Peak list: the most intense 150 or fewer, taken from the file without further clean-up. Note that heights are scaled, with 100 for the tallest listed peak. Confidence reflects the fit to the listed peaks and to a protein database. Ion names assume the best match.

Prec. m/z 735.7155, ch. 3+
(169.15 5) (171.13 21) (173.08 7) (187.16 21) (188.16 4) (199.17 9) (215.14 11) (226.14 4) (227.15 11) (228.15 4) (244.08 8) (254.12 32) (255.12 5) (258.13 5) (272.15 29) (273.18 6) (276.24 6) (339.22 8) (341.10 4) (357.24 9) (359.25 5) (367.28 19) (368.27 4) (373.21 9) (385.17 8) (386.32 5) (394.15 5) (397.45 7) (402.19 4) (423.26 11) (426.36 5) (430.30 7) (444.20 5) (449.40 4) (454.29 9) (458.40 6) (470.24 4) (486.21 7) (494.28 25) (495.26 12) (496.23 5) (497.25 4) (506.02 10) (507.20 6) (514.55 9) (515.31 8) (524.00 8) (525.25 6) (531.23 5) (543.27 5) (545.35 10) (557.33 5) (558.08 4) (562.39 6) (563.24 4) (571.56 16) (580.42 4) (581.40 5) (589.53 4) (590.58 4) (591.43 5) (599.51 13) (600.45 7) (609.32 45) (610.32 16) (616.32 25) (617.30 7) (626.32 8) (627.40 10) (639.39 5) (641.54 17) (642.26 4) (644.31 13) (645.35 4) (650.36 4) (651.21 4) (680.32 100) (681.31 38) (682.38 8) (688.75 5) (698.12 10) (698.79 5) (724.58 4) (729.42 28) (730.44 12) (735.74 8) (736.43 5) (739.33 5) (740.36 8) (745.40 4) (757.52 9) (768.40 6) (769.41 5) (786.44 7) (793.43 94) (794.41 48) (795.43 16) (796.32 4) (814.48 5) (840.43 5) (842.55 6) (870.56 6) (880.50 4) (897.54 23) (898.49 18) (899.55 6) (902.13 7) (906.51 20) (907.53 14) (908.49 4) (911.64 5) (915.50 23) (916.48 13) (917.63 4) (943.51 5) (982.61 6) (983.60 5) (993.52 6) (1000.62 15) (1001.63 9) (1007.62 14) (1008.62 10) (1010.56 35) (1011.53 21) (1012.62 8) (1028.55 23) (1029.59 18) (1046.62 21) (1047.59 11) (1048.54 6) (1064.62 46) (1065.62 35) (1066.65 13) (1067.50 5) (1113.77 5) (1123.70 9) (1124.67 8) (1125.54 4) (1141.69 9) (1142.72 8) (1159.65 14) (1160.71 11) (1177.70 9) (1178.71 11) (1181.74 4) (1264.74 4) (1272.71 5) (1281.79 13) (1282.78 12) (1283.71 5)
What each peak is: 276.24 y2 +EK, 423.26 y3 +M(ox), 494.28 y4 +A, 609.32 y5 +D, 680.32 y6 +A, 793.43 y7 +I, 906.51 y8 +L, 1007.62 y9 +T, 1064.62 y10 +G, 1177.70 y11 +I, 171.13 b2 +VA, 272.15 b3 +T, 543.27 b6 +ISA, 786.44 b8 +NE, 915.50 b9 +E, 1028.55 b10 +L, 1141.69 b11 +I, 571.56 b11(2+), 1159.65 y11-18, 254.12 b3-18, 367.28 b4-18, 454.29 b5-18, 639.39 b7-18, 768.40 b8-18, 897.54 b9-18, 1010.56 b10-18, 506.02 b10-18(2+), 641.54 b13-18(2+), 698.12 b14-18(2+), 368.27 b4-18 M+1, 610.32 y5 M+1, 681.31 y6 M+1, 794.41 y7 M+1, 907.53 y8 M+1, 916.48 b9 M+1, 1008.62 y9 M+1, 1011.53 b10-18 M+1, 1029.59 b10 M+1, 1065.62 y10 M+1, 1142.72 b11 M+1, 1160.71 y11-18 M+1
Possible identities:
- VATISANEELIGTLIADAM(ox)EK (0.99)
Theoretical neutral mass: 2204.1246 Da
Precursor error: +0.0 ppm
Explained intensity: 53%
Backbone bonds with an ion: 15 of 20
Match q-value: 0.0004
Neutral mass: 2204.125 Da
Order taken from the database: V1-A2, I4-A6, N7-E8, E20-K21

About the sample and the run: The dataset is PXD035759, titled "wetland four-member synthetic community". Conditions of this sample: organism: Ruminiclostridium cellulolyticum + Desulfovibrio vulgaris + Methanospirillum hungatei + Methanosaeta concilii; strain: H10 + Hildenborough + JF-1 + GP6; material: cells (quad-culture cell pellet); medium: modified VM medium with 10 g/L cellulose. Protease used: trypsin. Measured on LTQ Orbitrap Elite (HCD). MS2 resolution: low (0.5 m/z tolerance).